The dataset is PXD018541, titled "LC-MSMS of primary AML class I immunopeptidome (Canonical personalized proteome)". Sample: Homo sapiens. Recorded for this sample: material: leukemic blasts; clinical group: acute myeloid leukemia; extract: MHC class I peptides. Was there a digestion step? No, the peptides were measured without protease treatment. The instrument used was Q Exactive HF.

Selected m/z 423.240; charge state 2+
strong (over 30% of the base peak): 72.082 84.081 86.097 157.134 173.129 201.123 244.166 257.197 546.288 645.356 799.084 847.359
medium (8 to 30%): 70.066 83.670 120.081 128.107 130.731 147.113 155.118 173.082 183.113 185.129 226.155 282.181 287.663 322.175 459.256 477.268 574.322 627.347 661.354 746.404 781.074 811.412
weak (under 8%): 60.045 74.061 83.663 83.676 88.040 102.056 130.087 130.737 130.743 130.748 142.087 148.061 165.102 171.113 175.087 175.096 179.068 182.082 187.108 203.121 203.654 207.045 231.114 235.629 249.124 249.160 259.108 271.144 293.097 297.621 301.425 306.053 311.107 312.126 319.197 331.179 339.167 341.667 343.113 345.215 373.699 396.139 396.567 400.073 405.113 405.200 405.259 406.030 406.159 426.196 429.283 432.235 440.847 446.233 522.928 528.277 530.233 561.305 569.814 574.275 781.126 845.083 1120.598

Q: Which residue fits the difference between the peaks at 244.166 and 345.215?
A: Peak-to-peak difference 101.049; matches threonine (T), residue mass 101.048.

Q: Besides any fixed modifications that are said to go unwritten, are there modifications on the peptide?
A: No, none.

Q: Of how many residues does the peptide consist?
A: 9 residues in total.

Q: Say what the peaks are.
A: imm(S) (60.045); imm(P) (70.066); imm(V) (72.082); imm(T) (74.061); imm(K-NH3) (84.081); y1-NH3 (130.087); y1 (147.113); a2 (173.129); b2-H2O (183.113); int VS (187.108); b2 (201.123); y2-H2O (226.155); y2 (244.166); b3-H2O (282.181); y3 (345.215); y5 (459.256); y6-H2O (528.277); y6 (546.288); y7-H2O (627.347); y7 (645.356); y8 (746.404)

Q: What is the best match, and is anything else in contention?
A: VTVSGGTPK
Certainty: secure

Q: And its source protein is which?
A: Nucleolar and spindle-associated protein 1 (NUSAP1, Q9BXS6), residues 308 to 316.